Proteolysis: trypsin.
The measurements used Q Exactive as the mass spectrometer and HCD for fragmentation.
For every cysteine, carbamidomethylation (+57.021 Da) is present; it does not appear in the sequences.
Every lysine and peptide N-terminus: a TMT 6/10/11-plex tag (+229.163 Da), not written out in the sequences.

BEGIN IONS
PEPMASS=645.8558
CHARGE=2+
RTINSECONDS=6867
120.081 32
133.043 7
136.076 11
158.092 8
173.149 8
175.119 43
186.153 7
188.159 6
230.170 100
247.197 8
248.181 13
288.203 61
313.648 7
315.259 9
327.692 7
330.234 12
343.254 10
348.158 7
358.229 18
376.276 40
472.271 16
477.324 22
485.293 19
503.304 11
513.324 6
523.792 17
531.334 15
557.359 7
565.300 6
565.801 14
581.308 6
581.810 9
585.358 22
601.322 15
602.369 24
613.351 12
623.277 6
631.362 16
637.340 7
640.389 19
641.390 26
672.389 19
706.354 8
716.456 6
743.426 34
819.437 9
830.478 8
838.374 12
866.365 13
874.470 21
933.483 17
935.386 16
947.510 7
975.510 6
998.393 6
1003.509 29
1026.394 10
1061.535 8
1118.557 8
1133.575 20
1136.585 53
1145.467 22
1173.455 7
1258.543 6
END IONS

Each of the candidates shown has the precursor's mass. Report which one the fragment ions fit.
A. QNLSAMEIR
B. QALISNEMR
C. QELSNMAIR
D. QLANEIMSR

Selected: A, QNLSAMEIR. How many b and y ions match? 12 for A, 3 for B, 5 for C and 3 for D.

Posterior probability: 0.99
Peak labels: {"175.12": "y1", "288.20": "y2", "706.35": "y6", "819.44": "y7", "933.48": "y8", "358.23": "b1", "472.27": "b2", "585.36": "b3", "672.39": "b4", "743.43": "b5", "874.47": "b6", "1003.51": "b7", "158.09": "y1-NH3", "330.23": "a1", "557.36": "a3", "975.51": "a7", "637.34": "parent-NH3²⁺", "230.17": "tag ion"}